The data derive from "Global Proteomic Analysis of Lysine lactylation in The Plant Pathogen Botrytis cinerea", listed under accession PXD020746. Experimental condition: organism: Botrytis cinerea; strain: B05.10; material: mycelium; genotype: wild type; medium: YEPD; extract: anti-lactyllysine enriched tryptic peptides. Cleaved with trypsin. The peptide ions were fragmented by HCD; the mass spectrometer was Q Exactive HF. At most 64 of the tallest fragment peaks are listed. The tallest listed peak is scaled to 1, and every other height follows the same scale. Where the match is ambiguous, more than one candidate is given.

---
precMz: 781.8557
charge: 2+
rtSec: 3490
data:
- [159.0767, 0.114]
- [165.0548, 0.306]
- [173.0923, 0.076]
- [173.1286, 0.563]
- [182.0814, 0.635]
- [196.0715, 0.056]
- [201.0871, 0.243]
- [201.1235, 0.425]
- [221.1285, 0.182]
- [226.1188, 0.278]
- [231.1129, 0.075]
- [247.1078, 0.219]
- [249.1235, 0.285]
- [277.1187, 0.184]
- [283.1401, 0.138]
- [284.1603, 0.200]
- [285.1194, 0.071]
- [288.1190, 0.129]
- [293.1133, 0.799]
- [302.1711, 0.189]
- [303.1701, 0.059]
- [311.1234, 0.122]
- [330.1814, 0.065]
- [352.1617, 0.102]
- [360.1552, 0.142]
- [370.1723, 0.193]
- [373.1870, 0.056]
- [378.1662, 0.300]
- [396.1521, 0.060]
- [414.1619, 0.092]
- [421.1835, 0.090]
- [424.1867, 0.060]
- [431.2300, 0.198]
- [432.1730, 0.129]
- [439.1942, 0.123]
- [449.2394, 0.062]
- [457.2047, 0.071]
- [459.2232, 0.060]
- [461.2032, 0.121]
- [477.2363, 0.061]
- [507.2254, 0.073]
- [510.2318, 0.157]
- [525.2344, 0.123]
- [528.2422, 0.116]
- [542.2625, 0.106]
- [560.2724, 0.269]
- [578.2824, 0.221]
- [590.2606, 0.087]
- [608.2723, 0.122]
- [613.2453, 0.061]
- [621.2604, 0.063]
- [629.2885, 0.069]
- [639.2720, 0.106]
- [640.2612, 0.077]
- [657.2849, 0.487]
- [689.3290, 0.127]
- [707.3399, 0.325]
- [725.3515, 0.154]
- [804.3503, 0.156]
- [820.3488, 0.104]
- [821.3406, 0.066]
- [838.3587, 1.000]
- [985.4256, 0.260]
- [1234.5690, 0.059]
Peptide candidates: {"TVTFEFPQGSSAEY": 0.99}
Molecular formula: C71H99N15O25; Monoisotopic mass: 1561.6937 Da; Precursor error: +2.0 ppm; Matched intensity: 72%; Bonds covered: 8 of 13; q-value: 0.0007
Fragment ions: 182.0814 y1 +Y | 311.1234 y2 +E | 613.2453 y6 | 838.3587 y8 +PQ | 985.4256 y9 +F | 201.1235 b2 +TV | 302.1711 b3 +T | 449.2394 b4 +F | 578.2824 b5 +E | 725.3515 b6 +F | 293.1133 y2-18 | 820.3488 y8-18 | 284.1603 b3-18 | 431.2300 b4-18 | 560.2724 b5-18 | 707.3399 b6-18 | 1234.5690 b12-18 | 173.1286 a2 | 159.0767 int(SA) | 173.0923 int(AE-28) | 201.0871 int(AE) | 221.1285 int(TF-28) | 226.1188 int(PQ) | 231.1129 int(TF-18) | 249.1235 int(TF) | 277.1187 int(FE) | 283.1401 int(PQG) | 288.1190 int(SAE) | 360.1552 int(TFE-18) | 370.1723 int(PQGS) | 373.1870 int(FPQ) | 378.1662 int(TFE) | 424.1867 int(FEF) | 457.2047 int(PQGSS) | 477.2363 int(VTFE) | 525.2344 int(TFEF) | 528.2422 int(PQGSSA)